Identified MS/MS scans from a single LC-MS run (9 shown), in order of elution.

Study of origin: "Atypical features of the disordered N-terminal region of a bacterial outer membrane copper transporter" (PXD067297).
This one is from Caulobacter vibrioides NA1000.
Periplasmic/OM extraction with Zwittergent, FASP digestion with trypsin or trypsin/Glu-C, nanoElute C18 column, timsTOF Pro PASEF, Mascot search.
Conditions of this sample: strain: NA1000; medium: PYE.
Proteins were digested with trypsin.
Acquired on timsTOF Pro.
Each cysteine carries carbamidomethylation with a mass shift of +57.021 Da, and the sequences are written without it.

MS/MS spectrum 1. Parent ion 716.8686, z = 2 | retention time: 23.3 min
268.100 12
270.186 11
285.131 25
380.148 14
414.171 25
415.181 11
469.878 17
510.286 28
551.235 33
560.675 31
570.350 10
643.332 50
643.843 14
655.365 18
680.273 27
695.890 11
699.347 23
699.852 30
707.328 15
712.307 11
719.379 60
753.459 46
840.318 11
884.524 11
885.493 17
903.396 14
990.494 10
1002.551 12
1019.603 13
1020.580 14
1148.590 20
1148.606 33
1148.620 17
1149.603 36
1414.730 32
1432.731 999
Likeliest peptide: FHEHEALSPLPR [90%]
Theoretical neutral mass: 1431.7259 Da
Intensity explained: 75%
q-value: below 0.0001
Species: Caulobacter vibrioides
Precursor neutral mass: 1431.723 Da
Fragment matches:
- b2+, 285.131
- b3+, 414.171
- y9++, 510.286
- b4+, 551.235
- y11++, 643.332
- b5+, 680.273
- y7+, 753.459
- y9-NH3+, 1002.551
- y10+, 1148.606
- y10+ M+1, 1149.603
- prec+, 1432.731

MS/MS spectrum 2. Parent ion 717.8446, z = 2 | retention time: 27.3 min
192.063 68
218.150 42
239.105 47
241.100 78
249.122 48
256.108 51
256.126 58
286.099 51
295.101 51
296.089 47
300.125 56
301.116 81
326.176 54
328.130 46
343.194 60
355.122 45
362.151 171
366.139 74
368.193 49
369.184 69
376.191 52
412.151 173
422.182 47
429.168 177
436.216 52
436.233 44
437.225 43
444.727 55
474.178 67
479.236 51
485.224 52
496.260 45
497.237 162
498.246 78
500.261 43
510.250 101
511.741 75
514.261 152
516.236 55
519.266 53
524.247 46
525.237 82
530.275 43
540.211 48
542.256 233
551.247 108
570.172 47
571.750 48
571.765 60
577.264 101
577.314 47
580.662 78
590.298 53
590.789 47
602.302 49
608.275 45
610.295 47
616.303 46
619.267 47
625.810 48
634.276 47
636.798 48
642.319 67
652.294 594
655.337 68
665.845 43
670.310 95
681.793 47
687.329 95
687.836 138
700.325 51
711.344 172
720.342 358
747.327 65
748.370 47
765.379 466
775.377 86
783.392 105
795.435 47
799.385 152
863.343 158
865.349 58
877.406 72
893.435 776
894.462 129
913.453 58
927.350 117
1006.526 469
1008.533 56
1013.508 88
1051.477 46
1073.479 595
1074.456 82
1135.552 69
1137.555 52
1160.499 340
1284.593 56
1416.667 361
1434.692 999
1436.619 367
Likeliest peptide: GAGNEIQLTDSMAK [99%]
Theoretical neutral mass: 1433.6820 Da
Intensity explained: 33%
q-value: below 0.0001
Species: Caulobacter vibrioides
Precursor neutral mass: 1433.675 Da
Fragment matches:
- y2+, 218.150
- b4+, 300.125
- internal-QLT, 343.194
- b5-NH3+, 412.151
- b5+, 429.168
- y4+, 436.216
- a6+, 514.261
- b6-H2O+, 524.247
- b6-NH3+, 525.237
- b6+, 542.256
- y5+, 551.247
- y11-H2O++, 616.303
- y6-H2O+, 634.276
- a7+, 642.319
- y6+, 652.294
- b7+, 670.310
- y7+, 765.379
- b8+, 783.392
- y8+, 893.435
- y9+, 1006.526
- y10+, 1135.552

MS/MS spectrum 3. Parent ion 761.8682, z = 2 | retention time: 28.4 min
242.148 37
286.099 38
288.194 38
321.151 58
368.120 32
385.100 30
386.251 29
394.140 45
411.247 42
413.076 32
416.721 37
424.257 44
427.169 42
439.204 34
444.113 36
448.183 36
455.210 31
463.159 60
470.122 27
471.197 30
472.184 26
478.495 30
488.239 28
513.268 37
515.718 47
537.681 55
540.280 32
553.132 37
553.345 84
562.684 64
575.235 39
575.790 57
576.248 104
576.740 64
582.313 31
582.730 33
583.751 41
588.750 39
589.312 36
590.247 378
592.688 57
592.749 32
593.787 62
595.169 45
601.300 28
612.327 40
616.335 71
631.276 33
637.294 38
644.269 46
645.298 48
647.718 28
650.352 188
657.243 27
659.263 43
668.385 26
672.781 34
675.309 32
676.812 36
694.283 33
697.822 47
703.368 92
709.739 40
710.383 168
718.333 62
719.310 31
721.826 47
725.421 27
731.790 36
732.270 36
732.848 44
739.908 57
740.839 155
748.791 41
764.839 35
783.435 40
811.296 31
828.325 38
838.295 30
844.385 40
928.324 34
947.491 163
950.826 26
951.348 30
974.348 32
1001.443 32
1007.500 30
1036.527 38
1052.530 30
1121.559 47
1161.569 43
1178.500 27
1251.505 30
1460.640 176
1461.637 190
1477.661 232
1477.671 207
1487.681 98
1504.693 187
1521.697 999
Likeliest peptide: LQCSSPFSPVTGSR [90%]
Theoretical neutral mass: 1521.7246 Da
Intensity explained: 9%
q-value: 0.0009
Species: Caulobacter vibrioides
Precursor neutral mass: 1521.722 Da
Fragment matches:
- b2+, 242.148
- y8-H2O++, 416.721
- b4-H2O+, 471.197
- b4-NH3+, 472.184
- b5+, 576.248
- y6+, 616.335
- y7+, 703.368
- y9+, 947.491
- y11+, 1121.559

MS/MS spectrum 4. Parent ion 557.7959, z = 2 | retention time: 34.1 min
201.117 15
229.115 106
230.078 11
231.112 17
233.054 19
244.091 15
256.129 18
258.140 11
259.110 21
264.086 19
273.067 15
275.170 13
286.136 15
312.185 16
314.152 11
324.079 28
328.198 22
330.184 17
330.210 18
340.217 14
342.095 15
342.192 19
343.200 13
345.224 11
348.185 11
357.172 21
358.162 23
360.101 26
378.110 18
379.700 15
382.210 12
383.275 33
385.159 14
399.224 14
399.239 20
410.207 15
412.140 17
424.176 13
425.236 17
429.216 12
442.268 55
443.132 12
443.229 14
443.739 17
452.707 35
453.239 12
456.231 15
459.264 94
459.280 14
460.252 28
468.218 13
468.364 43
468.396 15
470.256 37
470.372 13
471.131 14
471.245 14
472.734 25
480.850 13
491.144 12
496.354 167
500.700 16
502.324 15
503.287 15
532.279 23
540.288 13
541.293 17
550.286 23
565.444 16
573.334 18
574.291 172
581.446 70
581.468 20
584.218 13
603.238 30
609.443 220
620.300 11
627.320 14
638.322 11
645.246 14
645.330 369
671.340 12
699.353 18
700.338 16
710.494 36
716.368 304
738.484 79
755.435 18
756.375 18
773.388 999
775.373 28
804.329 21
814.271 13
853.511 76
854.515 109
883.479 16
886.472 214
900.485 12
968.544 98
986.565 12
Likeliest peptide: DLLGAADNLGR [99%]
Theoretical neutral mass: 1113.5778 Da
Intensity explained: 53%
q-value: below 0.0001
Species: Caulobacter vibrioides
Precursor neutral mass: 1113.577 Da
Fragment matches:
- b2+, 229.115
- internal-DN, 230.078
- y3-NH3+, 328.198
- y3+, 345.224
- b4+, 399.224
- a5+, 442.268
- y9++, 443.739
- y4+, 459.264
- b5+, 470.256
- b6+, 541.293
- y5+, 574.291
- y6-H2O+, 627.320
- b7-H2O+, 638.322
- y6+, 645.330
- y7+, 716.368
- y8+, 773.388
- y9+, 886.472

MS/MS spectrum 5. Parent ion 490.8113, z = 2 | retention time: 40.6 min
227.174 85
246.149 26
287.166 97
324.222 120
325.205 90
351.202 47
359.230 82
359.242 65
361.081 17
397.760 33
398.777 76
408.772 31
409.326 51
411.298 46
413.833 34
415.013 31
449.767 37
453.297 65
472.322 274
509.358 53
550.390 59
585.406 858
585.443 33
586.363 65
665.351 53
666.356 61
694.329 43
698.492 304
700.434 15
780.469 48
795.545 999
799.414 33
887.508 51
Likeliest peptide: GQPLLILAR [99%]
Theoretical neutral mass: 979.6179 Da
Intensity explained: 66%
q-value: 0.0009
Species: Caulobacter vibrioides
Precursor neutral mass: 979.608 Da
Fragment matches:
- internal-LL, 227.174
- y3+, 359.242
- internal-LILA, 411.298
- y4+, 472.322
- y5+, 585.406
- y6+, 698.492
- y7+, 795.545

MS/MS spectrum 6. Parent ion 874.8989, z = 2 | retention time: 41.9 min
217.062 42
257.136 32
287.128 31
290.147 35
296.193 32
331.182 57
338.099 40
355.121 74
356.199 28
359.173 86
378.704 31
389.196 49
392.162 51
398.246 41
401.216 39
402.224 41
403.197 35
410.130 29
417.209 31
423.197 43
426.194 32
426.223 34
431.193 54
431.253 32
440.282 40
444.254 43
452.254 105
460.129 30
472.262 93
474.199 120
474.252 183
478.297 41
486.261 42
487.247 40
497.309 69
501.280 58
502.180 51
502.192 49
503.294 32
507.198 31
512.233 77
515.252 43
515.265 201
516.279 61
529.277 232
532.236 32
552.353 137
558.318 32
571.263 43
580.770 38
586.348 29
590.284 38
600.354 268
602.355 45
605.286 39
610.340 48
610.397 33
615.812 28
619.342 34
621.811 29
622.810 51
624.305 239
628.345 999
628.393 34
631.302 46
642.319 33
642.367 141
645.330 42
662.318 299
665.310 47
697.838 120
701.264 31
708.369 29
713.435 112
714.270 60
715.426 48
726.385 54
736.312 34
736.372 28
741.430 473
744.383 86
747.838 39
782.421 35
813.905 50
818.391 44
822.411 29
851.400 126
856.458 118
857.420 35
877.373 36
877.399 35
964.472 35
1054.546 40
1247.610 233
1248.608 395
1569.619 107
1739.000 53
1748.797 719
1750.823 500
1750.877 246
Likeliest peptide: (pyro)-QQDFPDAIDFHAAYK [90%]
Theoretical neutral mass: 1747.7842 Da
Intensity explained: 13%
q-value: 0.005
Species: Caulobacter vibrioides
Precursor neutral mass: 1747.783 Da
Fragment matches:
- b3-NH3+, 338.099
- b3+, 355.121
- y4+, 452.254
- a4+, 474.199
- b4+, 502.192
- y11++, 624.305
- y12++, 697.838
- b6+, 714.270
- y6+, 736.372
- y7+, 851.400
- y8+, 964.472
- y11+, 1247.610

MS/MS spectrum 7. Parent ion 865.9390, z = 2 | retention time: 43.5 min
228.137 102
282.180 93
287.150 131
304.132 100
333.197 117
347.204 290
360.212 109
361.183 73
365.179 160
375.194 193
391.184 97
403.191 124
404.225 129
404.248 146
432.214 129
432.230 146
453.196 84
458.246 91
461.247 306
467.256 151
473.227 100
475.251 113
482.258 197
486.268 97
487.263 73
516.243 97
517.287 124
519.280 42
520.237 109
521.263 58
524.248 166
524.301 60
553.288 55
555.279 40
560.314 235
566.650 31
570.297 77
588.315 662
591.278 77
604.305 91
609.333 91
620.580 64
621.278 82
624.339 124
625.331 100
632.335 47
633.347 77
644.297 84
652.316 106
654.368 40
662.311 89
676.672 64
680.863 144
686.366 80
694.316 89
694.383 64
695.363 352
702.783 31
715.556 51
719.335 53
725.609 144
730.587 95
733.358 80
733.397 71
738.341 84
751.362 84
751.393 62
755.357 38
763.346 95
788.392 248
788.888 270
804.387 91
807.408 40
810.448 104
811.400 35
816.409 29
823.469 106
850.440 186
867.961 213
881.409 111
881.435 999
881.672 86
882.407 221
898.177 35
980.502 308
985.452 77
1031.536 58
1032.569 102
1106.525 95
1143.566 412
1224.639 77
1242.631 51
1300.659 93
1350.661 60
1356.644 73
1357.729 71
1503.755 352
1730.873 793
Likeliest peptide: GVAFGGVYVADAAATYAK [99%]
Theoretical neutral mass: 1729.8675 Da
Intensity explained: 42%
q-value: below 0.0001
Species: Caulobacter vibrioides
Precursor neutral mass: 1729.863 Da
Fragment matches:
- b3+, 228.137
- internal-FGGV, 361.183
- a5+, 404.225
- y9-H2O++, 432.214
- b5+, 432.230
- y4+, 482.258
- y5+, 553.288
- a7+, 560.314
- b7-H2O+, 570.297
- b7+, 588.315
- y6+, 624.339
- y7+, 695.363
- b8-H2O+, 733.358
- b9+, 850.440
- y9+, 881.435
- y10+, 980.502
- y11+, 1143.566
- y12-H2O+, 1224.639
- y12+, 1242.631
- b15+, 1350.661
- y15+, 1503.755
- prec+, 1730.873

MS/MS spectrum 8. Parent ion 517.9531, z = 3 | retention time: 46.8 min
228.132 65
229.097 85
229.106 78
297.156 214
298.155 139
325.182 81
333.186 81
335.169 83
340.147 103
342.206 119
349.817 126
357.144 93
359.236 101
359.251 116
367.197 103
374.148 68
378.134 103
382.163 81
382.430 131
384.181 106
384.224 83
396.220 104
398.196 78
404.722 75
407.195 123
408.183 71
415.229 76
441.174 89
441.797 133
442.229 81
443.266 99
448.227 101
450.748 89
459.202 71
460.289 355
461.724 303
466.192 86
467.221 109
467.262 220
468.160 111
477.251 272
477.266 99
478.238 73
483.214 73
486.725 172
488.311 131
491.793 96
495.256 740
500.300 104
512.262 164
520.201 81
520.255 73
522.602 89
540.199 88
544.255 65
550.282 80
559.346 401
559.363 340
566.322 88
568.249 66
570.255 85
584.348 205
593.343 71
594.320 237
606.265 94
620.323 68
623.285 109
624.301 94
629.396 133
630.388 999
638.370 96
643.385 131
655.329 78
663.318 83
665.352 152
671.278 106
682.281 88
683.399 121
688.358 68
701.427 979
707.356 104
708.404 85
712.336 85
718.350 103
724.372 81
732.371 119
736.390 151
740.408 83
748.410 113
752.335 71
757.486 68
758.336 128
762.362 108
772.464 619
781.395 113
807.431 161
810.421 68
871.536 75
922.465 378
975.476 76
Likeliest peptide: GEPTPAQVAAAVTAIR [99%]
Theoretical neutral mass: 1550.8417 Da
Intensity explained: 42%
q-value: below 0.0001
Species: Caulobacter vibrioides
Precursor neutral mass: 1550.837 Da
Fragment matches:
- internal-PAQ, 297.156
- y3+, 359.236
- internal-PTPA, 367.197
- y4-NH3+, 443.266
- y4+, 460.289
- internal-PAQVA, 467.262
- y10-NH3++, 491.793
- internal-PTPAQ, 495.256
- y10++, 500.300
- y5+, 559.363
- y12++, 584.348
- internal-PTPAQV, 594.320
- y6+, 630.388
- b7-H2O+, 663.318
- y14++, 683.399
- y7+, 701.427
- y8+, 772.464
- y9+, 871.536
- b10+, 922.465
- b11-H2O+, 975.476

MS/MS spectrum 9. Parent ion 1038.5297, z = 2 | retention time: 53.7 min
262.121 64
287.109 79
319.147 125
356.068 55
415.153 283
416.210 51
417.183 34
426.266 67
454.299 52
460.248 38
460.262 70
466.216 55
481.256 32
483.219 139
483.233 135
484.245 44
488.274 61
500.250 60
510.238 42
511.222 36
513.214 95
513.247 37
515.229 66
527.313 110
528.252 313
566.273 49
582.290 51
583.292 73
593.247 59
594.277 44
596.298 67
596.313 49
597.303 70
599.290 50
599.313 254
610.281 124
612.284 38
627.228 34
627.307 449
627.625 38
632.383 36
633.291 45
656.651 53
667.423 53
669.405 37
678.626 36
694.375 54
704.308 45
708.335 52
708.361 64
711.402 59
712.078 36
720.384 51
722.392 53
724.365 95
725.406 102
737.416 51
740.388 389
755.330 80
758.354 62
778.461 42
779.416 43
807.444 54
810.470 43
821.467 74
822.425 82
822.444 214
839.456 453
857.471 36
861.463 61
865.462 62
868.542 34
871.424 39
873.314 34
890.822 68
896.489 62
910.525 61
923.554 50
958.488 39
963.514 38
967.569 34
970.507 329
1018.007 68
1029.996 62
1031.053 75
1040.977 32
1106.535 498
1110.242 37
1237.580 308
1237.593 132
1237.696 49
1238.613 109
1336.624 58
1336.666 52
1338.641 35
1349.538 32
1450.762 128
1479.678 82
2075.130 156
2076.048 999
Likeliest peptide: NGDQIVLVMPSDVTFAVDR [90%]
Theoretical neutral mass: 2075.0357 Da
Intensity explained: 36%
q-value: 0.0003
Species: Caulobacter vibrioides
Precursor neutral mass: 2075.045 Da
Fragment matches:
- b4+, 415.153
- internal-QIVL, 454.299
- y4+, 460.248
- b5-H2O+, 510.238
- b5-NH3+, 511.222
- a6+, 599.313
- b6-NH3+, 610.281
- b6+, 627.307
- y6+, 708.361
- b7-H2O+, 722.392
- b7+, 740.388
- y7+, 807.444
- b8-NH3+, 822.444
- b8+, 839.456
- b9+, 970.507
- prec-NH3++, 1029.996
- y10+, 1106.535
- y11+, 1237.593
- y12+, 1336.666